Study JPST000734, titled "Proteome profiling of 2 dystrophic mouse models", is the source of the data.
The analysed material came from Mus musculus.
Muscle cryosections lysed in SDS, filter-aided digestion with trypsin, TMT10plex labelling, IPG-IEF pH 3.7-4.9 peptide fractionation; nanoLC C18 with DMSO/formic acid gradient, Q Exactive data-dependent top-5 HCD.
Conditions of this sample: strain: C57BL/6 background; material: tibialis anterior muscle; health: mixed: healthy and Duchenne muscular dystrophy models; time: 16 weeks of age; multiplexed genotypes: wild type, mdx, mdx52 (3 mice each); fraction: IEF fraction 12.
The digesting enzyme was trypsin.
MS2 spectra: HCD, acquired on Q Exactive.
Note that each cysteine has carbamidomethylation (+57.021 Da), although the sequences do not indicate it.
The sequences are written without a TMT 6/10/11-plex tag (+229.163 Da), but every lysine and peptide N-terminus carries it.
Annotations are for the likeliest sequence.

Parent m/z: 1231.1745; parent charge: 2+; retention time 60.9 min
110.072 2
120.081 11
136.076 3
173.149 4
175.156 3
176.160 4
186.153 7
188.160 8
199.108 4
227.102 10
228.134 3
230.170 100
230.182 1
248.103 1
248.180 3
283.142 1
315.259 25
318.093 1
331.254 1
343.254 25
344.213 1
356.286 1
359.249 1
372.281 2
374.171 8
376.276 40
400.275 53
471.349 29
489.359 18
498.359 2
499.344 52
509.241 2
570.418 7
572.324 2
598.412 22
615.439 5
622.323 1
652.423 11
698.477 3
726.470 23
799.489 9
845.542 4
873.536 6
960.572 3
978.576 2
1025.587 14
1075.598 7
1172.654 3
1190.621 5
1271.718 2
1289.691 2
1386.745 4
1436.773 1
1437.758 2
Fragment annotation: 376.276: y1, 489.359: y2, 652.423: y3, 799.489: y4, 1025.587: y6, 1172.654: y7, 1271.718: y8, 1386.745: y9, 343.254: b1, 400.275: b2, 499.344: b3, 598.412: b4, 726.470: b5, 873.536: b6, 960.572: b7, 1075.598: b8, 1190.621: b9, 1289.691: b10, 1436.773: b11, 359.249: y1-NH3, 315.259: a1, 372.281: a2, 471.349: a3, 570.418: a4, 698.477: a5, 845.542: a6, 199.108: internal-PE-CO, 227.102: internal-PE, 228.134: internal-VQ, 318.093: internal-SN(+0.98)D, 374.171: internal-FPE, 120.081: F immonium, 136.076: Y immonium, 230.170: cleaved tag
Likeliest peptide: IGVVQFSN(+0.98)DVFPEFYLK
Estimated probability: 99%
Modified residues: deamidation on N8
Chemical formula: C113[13C]8H179N21[15N]2O31
Error: -0.1 ppm
Share of listed intensity explained: 90%
Protein's organism: Mus musculus
Precursor neutral mass: 2460.334 Da
Residues whose order the peaks leave open: P12-E13